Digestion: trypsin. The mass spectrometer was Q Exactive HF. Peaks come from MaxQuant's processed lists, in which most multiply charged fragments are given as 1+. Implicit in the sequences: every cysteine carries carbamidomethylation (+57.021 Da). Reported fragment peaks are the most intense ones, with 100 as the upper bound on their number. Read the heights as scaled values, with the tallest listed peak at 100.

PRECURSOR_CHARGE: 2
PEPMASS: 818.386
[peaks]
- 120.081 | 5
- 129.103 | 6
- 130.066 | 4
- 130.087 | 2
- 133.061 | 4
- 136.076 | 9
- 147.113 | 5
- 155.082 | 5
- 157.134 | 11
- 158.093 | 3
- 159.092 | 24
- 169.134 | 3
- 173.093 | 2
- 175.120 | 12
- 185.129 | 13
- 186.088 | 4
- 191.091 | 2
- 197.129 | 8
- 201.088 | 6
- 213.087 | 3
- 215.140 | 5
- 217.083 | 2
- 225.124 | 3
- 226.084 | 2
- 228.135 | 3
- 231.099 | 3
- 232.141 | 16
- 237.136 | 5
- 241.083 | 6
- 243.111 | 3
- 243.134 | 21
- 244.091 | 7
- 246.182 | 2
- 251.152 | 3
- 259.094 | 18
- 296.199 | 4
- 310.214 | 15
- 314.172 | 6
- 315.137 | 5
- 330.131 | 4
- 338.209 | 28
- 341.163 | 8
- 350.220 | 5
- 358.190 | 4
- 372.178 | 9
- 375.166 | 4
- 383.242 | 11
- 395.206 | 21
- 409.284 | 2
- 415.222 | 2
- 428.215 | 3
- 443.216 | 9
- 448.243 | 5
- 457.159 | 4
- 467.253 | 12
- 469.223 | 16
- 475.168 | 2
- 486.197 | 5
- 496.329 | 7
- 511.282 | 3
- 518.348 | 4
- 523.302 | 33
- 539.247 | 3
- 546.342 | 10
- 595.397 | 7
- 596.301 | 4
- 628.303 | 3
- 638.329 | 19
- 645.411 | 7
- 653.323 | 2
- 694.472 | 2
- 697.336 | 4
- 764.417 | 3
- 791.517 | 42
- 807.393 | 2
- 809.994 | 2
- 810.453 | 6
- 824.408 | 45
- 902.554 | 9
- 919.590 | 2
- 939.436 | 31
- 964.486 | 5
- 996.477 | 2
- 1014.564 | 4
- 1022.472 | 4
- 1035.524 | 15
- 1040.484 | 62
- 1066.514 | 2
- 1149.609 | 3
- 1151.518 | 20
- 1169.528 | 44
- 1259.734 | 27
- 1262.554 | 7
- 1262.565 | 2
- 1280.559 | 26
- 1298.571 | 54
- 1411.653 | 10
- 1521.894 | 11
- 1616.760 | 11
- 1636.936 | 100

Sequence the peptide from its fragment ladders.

The precursor has m/z 818.386 and charge 2+, which gives a neutral mass of 1634.757 Da.

y ladder (C-terminus first), start = water + proton (19.018):
y1 175.120: +156.102 = R
y2 232.141: +57.021 = G
y3 395.206: +163.065 = Y
y4 523.302: +128.096 = K
y5 638.329: +115.027 = D
y6 824.408: +186.079 = W
y7 939.436: +115.028 = D
y8 1040.484: +101.048 = T
y9 1169.528: +129.044 = E
y10 1298.571: +129.043 = E
y11 1411.653: +113.082 = L/I
Step from the last y ion to MH+: 224.11 = a gap of unknown composition

b ions: N-terminus first, starting mass one proton (1.007):
b? 225.124: +224.117 = a gap of unknown composition
b? 338.209: +113.085 = L/I
b? 467.253: +129.044 = E
b? 596.301: +129.048 = E

These steps get as far as <224.117>LEETDWDKYGR, leaving the gaps open. Each L may be isoleucine.

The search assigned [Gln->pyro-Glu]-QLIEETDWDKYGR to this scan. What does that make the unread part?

224.117: [Gln->pyro-Glu]-QL, 224.116 by calculation
Whole peptide: calculated 1634.758 Da, measured 1634.757.

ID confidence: 0.99
Annotation: 175.120 = y1, 232.141 = y2, 395.206 = y3, 523.302 = y4, 638.329 = y5, 824.408 = y6, 939.436 = y7, 1040.484 = y8, 1169.528 = y9, 1298.571 = y10, 1411.653 = y11, 225.124 = b2, 338.209 = b3, 467.253 = b4, 596.301 = b5, 158.093 = y1-NH3, 1022.472 = y8-H2O, 1151.518 = y9-H2O, 1280.559 = y10-H2O, 197.129 = a2, 310.214 = a3, 213.087 = internal-ET-H2O, 215.140 = internal-IE-CO, 217.083 = internal-TD, 231.099 = internal-ET, 241.083 = internal-EE-H2O, 243.134 = internal-IE, 259.094 = internal-EE, 372.178 = internal-IEE, 475.168 = internal-EETD, 136.076 = imm Y, 159.092 = imm W